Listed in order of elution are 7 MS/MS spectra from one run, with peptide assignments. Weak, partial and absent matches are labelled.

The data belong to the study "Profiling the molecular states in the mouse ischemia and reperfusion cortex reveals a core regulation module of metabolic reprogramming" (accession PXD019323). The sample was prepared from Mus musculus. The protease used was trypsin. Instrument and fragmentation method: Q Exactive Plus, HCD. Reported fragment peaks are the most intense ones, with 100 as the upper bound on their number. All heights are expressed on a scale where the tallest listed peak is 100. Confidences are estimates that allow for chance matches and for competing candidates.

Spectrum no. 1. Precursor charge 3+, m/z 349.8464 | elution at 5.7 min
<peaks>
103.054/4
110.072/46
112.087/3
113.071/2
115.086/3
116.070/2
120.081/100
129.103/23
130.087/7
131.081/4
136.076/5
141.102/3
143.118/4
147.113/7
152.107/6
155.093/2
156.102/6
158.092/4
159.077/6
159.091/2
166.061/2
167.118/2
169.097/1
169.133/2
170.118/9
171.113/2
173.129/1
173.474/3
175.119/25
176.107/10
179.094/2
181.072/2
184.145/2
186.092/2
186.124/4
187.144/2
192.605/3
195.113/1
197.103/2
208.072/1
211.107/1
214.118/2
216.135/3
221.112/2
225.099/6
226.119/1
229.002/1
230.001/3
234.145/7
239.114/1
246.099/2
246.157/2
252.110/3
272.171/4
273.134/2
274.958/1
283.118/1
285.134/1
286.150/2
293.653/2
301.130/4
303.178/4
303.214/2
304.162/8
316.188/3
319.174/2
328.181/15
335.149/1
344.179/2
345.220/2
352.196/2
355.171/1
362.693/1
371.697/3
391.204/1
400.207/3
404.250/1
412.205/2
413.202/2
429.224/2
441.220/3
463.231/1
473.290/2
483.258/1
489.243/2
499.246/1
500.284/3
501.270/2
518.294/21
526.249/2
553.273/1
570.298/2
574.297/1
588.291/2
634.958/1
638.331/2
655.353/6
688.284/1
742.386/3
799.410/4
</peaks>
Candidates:
  FTGSHK(hib)ER, 90%
Share of listed intensity explained: 56%; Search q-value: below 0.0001; Protein match: Tubulin polymerization-promoting protein (Tppp, Q7TQD2)
Identified fragments:
| m/z | ion |
|---|---|
| 175.12 | y1 |
| 304.16 | y2 |
| 518.29 | y3 |
| 655.35 | y4 |
| 328.18 | y4++ |
| 742.39 | y5 |
| 371.70 | y5++ |
| 799.41 | y6 |
| 400.21 | y6++ |
| 158.09 | y1-NH3 |
| 286.15 | y2-H2O |
| 500.28 | y3-H2O |
| 501.27 | y3-NH3 |
| 638.33 | y4-NH3 |
| 319.17 | y4-H2O++ |
| 362.69 | y5-H2O++ |
| 391.20 | y6-H2O++ |
| 131.08 | TG-CO internal |
| 159.08 | TG internal |
| 197.10 | SH-CO internal |
| 225.10 | SH internal |
| 352.20 | HK(hib) internal |
| 110.07 | immonium H |
| 112.09 | immonium R-NH3 |
| 120.08 | immonium F |

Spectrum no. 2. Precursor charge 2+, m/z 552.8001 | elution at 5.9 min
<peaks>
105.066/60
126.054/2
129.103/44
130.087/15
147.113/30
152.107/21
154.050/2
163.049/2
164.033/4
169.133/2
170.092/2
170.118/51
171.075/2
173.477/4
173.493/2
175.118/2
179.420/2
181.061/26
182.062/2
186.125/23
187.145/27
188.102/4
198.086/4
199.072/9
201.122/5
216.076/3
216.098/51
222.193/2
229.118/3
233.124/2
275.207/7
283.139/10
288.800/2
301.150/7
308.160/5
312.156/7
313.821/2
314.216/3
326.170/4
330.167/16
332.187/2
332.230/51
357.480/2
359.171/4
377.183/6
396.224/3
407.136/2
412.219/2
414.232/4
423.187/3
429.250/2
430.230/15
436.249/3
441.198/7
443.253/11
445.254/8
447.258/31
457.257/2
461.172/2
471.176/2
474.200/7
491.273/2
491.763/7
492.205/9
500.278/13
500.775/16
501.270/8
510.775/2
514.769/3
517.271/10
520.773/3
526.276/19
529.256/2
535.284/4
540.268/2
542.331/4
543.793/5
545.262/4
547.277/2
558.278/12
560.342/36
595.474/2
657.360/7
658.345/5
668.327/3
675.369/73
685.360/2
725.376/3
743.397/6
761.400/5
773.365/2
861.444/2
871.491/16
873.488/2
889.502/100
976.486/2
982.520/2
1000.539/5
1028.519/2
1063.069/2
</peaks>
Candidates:
  SQK(hib)DIDGKK, 90%
Share of listed intensity explained: 61%; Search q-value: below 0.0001
Identified fragments:
| m/z | ion |
|---|---|
| 147.11 | y1 |
| 275.21 | y2 |
| 332.23 | y3 |
| 447.26 | y4 |
| 560.34 | y5 |
| 675.37 | y6 |
| 889.50 | y7 |
| 445.25 | y7++ |
| 216.10 | b2 |
| 430.23 | b3 |
| 545.26 | b4 |
| 658.35 | b5 |
| 773.37 | b6 |
| 129.10 | y1-H2O |
| 130.09 | y1-NH3 |
| 429.25 | y4-H2O |
| 542.33 | y5-H2O |
| 657.36 | y6-H2O |
| 871.49 | y7-H2O |
| 436.25 | y7-H2O++ |
| 1000.54 | y8-NH3 |
| 500.28 | y8-H2O++ |
| 500.78 | y8-NH3++ |
| 198.09 | b2-H2O |
| 199.07 | b2-NH3 |
| 412.22 | b3-H2O |
| 188.10 | a2 |
| 543.79 | p-H2O++ |
| 186.13 | GK internal |
| 201.12 | DI-CO internal |
| 229.12 | DI internal |
| 301.15 | DGK internal |
| 330.17 | K(hib)D internal |
| 443.25 | K(hib)DI internal |
| 558.28 | K(hib)DID internal |

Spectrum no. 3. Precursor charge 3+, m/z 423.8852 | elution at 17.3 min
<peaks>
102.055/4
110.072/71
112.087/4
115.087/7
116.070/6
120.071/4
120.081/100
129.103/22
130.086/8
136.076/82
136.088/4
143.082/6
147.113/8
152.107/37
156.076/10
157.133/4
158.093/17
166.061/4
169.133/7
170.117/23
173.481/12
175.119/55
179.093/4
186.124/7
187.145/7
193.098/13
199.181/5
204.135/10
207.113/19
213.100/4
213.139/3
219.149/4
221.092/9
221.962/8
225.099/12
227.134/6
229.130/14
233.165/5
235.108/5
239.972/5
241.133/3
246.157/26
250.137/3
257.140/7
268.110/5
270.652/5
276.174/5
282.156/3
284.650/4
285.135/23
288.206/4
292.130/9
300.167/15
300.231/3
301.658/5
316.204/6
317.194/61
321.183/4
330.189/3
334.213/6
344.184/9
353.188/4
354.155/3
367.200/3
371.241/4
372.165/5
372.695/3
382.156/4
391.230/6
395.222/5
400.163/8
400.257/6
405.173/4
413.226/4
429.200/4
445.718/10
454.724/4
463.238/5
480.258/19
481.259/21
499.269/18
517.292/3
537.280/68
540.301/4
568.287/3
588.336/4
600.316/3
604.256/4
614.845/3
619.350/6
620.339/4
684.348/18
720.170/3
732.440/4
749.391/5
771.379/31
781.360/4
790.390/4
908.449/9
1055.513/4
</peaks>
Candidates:
  K(hib)FHSFGYAAR, 85%
Share of listed intensity explained: 68%; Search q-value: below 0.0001; Protein match: Heat shock 70 kDa protein 12A (Hspa12a, Q8K0U4)
Identified fragments:
| m/z | ion |
|---|---|
| 175.12 | y1 |
| 246.16 | y2 |
| 317.19 | y3 |
| 480.26 | y4 |
| 537.28 | y5 |
| 684.35 | y6 |
| 771.38 | y7 |
| 908.45 | y8 |
| 454.72 | y8++ |
| 1055.51 | y9 |
| 499.27 | b3 |
| 250.14 | b3++ |
| 790.39 | b6 |
| 158.09 | y1-NH3 |
| 229.13 | y2-NH3 |
| 300.17 | y3-NH3 |
| 445.72 | y8-H2O++ |
| 481.26 | b3-H2O |
| 241.13 | b3-H2O++ |
| 568.29 | b4-H2O |
| 284.65 | b4-H2O++ |
| 187.15 | a1 |
| 334.21 | a2 |
| 115.09 | AA-CO internal |
| 143.08 | AA internal |
| 193.10 | GY-CO internal |
| 207.11 | SF-CO internal |
| 221.09 | GY internal |
| 225.10 | HS internal |
| 235.11 | SF internal |
| 257.14 | FH-CO internal |
| 285.14 | FH internal |
| 292.13 | SFG internal |
| 354.16 | FHS-H2O internal |
| 372.17 | FHS internal |
| 110.07 | immonium H |
| 112.09 | immonium R-NH3 |
| 120.08 | immonium F |
| 136.08 | immonium Y |

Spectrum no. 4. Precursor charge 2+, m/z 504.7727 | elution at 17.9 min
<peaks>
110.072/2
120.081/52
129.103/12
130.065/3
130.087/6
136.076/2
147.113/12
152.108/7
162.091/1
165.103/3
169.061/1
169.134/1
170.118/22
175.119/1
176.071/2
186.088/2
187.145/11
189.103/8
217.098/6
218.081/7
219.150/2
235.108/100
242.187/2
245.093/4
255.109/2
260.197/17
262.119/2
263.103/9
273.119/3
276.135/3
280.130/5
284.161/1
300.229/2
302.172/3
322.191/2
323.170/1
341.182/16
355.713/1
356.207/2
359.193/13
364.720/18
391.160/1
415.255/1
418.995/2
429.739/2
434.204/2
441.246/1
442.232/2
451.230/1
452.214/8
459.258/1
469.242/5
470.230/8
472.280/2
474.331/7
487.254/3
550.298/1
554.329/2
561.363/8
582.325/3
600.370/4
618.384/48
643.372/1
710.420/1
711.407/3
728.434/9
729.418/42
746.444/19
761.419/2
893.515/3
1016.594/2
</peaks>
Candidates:
  DFQGSK(hib)LK, 90%
Share of listed intensity explained: 75%; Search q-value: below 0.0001; Protein match: RNA-binding protein EWS (Ewsr1, Q61545)
Identified fragments:
| m/z | ion |
|---|---|
| 147.11 | y1 |
| 260.20 | y2 |
| 474.33 | y3 |
| 561.36 | y4 |
| 618.38 | y5 |
| 746.44 | y6 |
| 893.52 | y7 |
| 263.10 | b2 |
| 391.16 | b3 |
| 129.10 | y1-H2O |
| 130.09 | y1-NH3 |
| 242.19 | y2-H2O |
| 600.37 | y5-H2O |
| 728.43 | y6-H2O |
| 729.42 | y6-NH3 |
| 364.72 | y6-H2O++ |
| 245.09 | b2-H2O |
| 235.11 | a2 |
| 186.09 | QG internal |
| 255.11 | QGS-H2O internal |
| 273.12 | QGS internal |
| 276.14 | FQ internal |
| 284.16 | SK(hib)-H2O internal |
| 302.17 | SK(hib) internal |
| 341.18 | GSK(hib)-H2O internal |
| 359.19 | GSK(hib) internal |
| 415.26 | SK(hib)L internal |
| 472.28 | GSK(hib)L internal |
| 487.25 | QGSK(hib) internal |
| 120.08 | immonium F |

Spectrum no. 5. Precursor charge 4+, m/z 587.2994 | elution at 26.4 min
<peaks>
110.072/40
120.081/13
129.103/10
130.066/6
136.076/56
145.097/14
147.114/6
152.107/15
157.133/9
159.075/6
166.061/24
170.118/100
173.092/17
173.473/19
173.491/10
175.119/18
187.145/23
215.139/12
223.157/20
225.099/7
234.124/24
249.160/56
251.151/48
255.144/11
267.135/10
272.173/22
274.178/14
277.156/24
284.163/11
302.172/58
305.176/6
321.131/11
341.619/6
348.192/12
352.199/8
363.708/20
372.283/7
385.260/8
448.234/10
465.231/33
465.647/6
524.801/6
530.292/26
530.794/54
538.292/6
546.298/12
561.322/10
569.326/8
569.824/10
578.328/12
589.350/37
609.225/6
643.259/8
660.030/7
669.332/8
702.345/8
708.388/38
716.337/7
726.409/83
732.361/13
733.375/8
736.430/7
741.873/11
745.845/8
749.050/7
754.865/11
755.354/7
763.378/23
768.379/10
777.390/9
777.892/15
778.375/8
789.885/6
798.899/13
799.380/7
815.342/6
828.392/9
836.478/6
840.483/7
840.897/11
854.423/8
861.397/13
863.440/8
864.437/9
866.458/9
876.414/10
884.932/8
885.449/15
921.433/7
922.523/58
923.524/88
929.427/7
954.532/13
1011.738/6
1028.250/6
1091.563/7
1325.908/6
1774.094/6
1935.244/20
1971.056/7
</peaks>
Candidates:
  SK(hib)YLATASTMDHARHGFLPR at M+1, 40%
Identified fragments:
| m/z | ion |
|---|---|
| 175.12 | y1 |
| 272.17 | y2 |
| 385.26 | y3 |
| 589.35 | y5 |
| 726.41 | y6 |
| 363.71 | y6++ |
| 302.17 | b2 |
| 465.23 | b3 |
| 578.33 | b4 |
| 255.14 | y2-NH3 |
| 789.89 | y14-NH3++ |
| 284.16 | b2-H2O |
| 733.38 | b6-NH3 |
| 274.18 | a2 |
| 348.19 | YLA internal |
| 110.07 | immonium H |
| 120.08 | immonium F |
| 136.08 | immonium Y |

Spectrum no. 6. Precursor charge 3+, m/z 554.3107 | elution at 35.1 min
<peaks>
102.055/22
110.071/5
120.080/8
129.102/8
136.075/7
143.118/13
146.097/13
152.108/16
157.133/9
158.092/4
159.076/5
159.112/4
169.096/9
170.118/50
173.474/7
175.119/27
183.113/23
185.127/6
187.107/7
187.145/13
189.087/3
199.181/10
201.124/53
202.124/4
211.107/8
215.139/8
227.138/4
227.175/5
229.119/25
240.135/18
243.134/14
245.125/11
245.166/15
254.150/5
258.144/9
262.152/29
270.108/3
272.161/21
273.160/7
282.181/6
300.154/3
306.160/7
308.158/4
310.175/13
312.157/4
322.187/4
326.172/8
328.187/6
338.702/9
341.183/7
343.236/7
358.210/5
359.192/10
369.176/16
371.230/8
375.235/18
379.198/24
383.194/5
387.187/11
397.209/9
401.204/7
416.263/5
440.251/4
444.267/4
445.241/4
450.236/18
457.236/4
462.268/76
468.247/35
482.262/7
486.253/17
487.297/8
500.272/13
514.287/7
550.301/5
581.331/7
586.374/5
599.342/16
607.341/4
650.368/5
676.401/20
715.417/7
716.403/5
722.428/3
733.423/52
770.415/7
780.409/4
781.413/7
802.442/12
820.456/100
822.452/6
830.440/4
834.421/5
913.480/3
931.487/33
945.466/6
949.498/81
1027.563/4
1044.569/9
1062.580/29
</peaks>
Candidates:
  EVVSAIIESGK(hib)SLSR, 90%
Share of listed intensity explained: 67%; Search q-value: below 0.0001; Protein match: LanC-like protein 2 (Lancl2, Q9JJK2)
Identified fragments:
| m/z | ion |
|---|---|
| 175.12 | y1 |
| 262.15 | y2 |
| 375.24 | y3 |
| 462.27 | y4 |
| 676.40 | y5 |
| 338.70 | y5++ |
| 733.42 | y6 |
| 820.46 | y7 |
| 949.50 | y8 |
| 1062.58 | y9 |
| 229.12 | b2 |
| 328.19 | b3 |
| 486.25 | b5 |
| 599.34 | b6 |
| 158.09 | y1-NH3 |
| 245.13 | y2-NH3 |
| 358.21 | y3-NH3 |
| 445.24 | y4-NH3 |
| 715.42 | y6-H2O |
| 716.40 | y6-NH3 |
| 802.44 | y7-H2O |
| 931.49 | y8-H2O |
| 1044.57 | y9-H2O |
| 211.11 | b2-H2O |
| 310.18 | b3-H2O |
| 397.21 | b4-H2O |
| 468.25 | b5-H2O |
| 581.33 | b6-H2O |
| 102.06 | a1 |
| 201.12 | a2 |
| 157.13 | AI-CO internal |
| 159.08 | SA internal |
| 159.11 | VS-CO internal |
| 169.10 | VS-H2O internal |
| 185.13 | AI internal |
| 187.11 | VS internal |
| 199.18 | II-CO internal |
| 215.14 | IE-CO internal |
| 227.18 | II internal |
| 240.14 | VSA-H2O internal |
| 243.13 | IE internal |
| 258.14 | VSA internal |
| 272.16 | GK(hib) internal |
| 341.18 | SGK(hib)-H2O internal |
| 359.19 | SGK(hib) internal |
| 371.23 | VSAI internal |
| 387.19 | IESG internal |

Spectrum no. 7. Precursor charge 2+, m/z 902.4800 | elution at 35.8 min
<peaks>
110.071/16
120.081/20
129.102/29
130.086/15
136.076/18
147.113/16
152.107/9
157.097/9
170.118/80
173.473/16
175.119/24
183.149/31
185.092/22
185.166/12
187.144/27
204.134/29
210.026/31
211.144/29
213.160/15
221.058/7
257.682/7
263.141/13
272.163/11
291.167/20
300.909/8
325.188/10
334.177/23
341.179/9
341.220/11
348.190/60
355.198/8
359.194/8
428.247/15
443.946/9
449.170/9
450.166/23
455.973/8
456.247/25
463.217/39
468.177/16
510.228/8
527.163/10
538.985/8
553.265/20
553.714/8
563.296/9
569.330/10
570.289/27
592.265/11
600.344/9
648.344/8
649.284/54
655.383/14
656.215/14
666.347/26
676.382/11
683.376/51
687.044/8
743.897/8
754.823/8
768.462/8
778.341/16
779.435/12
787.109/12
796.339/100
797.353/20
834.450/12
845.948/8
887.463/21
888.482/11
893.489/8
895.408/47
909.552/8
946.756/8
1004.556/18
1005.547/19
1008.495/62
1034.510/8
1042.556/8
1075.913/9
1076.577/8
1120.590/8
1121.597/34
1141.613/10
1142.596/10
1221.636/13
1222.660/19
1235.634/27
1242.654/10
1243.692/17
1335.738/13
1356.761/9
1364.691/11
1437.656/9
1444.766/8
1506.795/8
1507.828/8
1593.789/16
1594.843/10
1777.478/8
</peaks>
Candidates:
  LPSGK(hib)NILVFGEDGSGK, 90%
Share of listed intensity explained: 54%; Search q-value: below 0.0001; Protein match: Cytoplasmic dynein 1 light intermediate chain 2 (Dync1li2, Q6PDL0)
Identified fragments:
| m/z | ion |
|---|---|
| 147.11 | y1 |
| 204.13 | y2 |
| 291.17 | y3 |
| 348.19 | y4 |
| 463.22 | y5 |
| 592.27 | y6 |
| 649.28 | y7 |
| 796.34 | y8 |
| 895.41 | y9 |
| 1008.50 | y10 |
| 1121.60 | y11 |
| 1235.63 | y12 |
| 1506.80 | y14 |
| 1593.79 | y15 |
| 845.95 | y16++ |
| 211.14 | b2 |
| 355.20 | b4 |
| 569.33 | b5 |
| 683.38 | b6 |
| 909.55 | b8 |
| 129.10 | y1-H2O |
| 130.09 | y1-NH3 |
| 778.34 | y8-H2O |
| 666.35 | b6-NH3 |
| 779.44 | b7-NH3 |
| 183.15 | a2 |
| 655.38 | a6 |
| 893.49 | p-H2O++ |
| 157.10 | PS-CO internal |
| 185.09 | PS internal |
| 185.17 | LV-CO internal |
| 213.16 | LV internal |
| 272.16 | GK(hib) internal |
| 341.22 | NIL internal |
| 359.19 | SGK(hib) internal |
| 449.17 | FGED internal |
| 456.25 | PSGK(hib) internal |
| 570.29 | PSGK(hib)N internal |
| 120.08 | immonium F |